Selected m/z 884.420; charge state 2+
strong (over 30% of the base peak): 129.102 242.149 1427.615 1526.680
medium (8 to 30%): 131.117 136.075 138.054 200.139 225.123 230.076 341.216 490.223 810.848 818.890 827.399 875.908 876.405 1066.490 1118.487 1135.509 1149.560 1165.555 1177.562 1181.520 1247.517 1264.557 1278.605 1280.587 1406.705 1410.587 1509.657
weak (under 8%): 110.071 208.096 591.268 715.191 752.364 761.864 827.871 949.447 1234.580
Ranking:
1. IQVYEGERAMTKDNN [secure, 99%]
Molecular formula: C73H118N22O27S
Share of listed intensity explained: 70%
Bond coverage: 9 of 14
Order not fixed by the main ion series: G6-E7, R8-M10, D13-N15
Peak labels:
mz,ion
136.075,imm. Y
225.123,b2-NH3
230.076,y2-NH3
242.149,b2
341.216,b3
490.223,y4
591.268,y5
752.364,b13-H2O 2+
827.871,y14 2+
875.908,parent-NH3 2+
876.405,parent-NH3 2+ iso1
949.447,y8
1118.487,y10-NH3
1135.509,y10
1149.560,a10
1177.562,b10
1247.517,y11-NH3
1264.557,y11
1278.605,b11
1406.705,b12
1410.587,y12-NH3
1427.615,y12
1509.657,y13-NH3
1526.680,y13

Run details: organism=Homo sapiens. Sample details: material: tumor tissue; clinical group: clear cell renal cell carcinoma; extract: HLA class II peptides (Tü39 and L243 immunoprecipitation). The workflow contained no protease digestion step. Run on LTQ Orbitrap, fragmented with HCD.